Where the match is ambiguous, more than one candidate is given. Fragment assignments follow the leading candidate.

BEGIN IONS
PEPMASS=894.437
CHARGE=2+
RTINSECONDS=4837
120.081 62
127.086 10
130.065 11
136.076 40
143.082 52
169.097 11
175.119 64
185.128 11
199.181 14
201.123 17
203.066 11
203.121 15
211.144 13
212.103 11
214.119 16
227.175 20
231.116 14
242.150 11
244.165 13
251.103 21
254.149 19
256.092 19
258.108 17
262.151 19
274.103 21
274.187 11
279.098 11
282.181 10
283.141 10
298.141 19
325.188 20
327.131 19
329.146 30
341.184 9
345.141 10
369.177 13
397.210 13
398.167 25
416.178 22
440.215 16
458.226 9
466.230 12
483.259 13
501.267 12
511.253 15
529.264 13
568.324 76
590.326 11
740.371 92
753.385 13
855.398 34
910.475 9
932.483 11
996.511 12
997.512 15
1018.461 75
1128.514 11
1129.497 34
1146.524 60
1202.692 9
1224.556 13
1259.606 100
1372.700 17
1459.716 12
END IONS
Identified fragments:
ion	m/z
imm. F	120.081
imm. Y	136.076
b2+	143.082
y1+	175.119
int IL-CO	199.181
int SI	201.123
int DS	203.066
b3+	214.119
int IL	227.175
int LQ	242.150
int YD-CO	251.103
int ADS-H2O	256.092
int AAD	258.108
int ADS	274.103
y2+	274.187
int YD	279.098
b4+	329.146
int AADS	345.141
b5-H2O+	398.167
b5+	416.178
a6+	501.267
b6-H2O+	511.253
b6+	529.264
y4+	568.324
y6+	740.371
b8-NH3+	753.385
y7+	855.398
y8+	1018.461
y9-H2O+	1128.514
y9-NH3+	1129.497
y9+	1146.524
y10+	1259.606
y11+	1372.700
y12+	1459.716
Proposed peptide: AAADSILQYDGDFFVR (prob. 0.99)
Modified residues: none
Elemental formula: C81H118N20O26
Theoretical neutral mass: 1786.8526 Da
Cleavages seen: 12 of 15
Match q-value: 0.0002
From protein: SHC-transforming protein 1 (PTSG_05060, F2U9E5)
Taxon: Salpingoeca rosetta
Neutral mass: 1786.859 Da

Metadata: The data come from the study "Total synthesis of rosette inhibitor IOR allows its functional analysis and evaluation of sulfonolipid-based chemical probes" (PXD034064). The proteins were cleaved with trypsin.